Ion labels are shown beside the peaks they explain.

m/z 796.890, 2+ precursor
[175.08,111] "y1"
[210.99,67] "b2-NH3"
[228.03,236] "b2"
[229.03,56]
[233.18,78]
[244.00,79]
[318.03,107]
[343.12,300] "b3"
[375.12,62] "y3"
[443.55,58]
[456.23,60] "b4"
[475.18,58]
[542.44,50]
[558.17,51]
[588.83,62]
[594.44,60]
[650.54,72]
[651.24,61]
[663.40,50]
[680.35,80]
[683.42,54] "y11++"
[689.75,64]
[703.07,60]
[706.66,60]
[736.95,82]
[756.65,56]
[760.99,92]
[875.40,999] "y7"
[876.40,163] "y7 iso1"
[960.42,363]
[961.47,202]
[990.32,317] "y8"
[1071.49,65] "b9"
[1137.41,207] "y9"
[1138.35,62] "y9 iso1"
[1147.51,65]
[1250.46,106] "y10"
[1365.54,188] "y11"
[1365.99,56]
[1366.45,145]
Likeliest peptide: VQDLFDPQQFAER - 99%
Mods: none
Chemical formula: C71H105N19O23
Share of listed intensity explained: 58%
Cleavages seen: 8 of 12
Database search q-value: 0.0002
Source protein: Adenylosuccinate synthetase (purA, A0A1K0JQT4)
Taxon: Cupriavidus necator
Neutral mass: 1591.765 Da
Order taken from the database: V1-Q2, P7-Q9, A11-E12

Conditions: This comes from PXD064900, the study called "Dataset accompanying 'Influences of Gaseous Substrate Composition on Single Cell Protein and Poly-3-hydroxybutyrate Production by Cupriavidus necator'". The specimen is from Cupriavidus necator H16. The sample: strain: H16 (ATCC 17699); material: cell pellet; medium: defined minimal medium DSM 55 modified. Proteins were digested with trypsin. Spectrometer: Orbitrap Fusion Lumos. The fragment scans are low resolution (about ±0.5 m/z).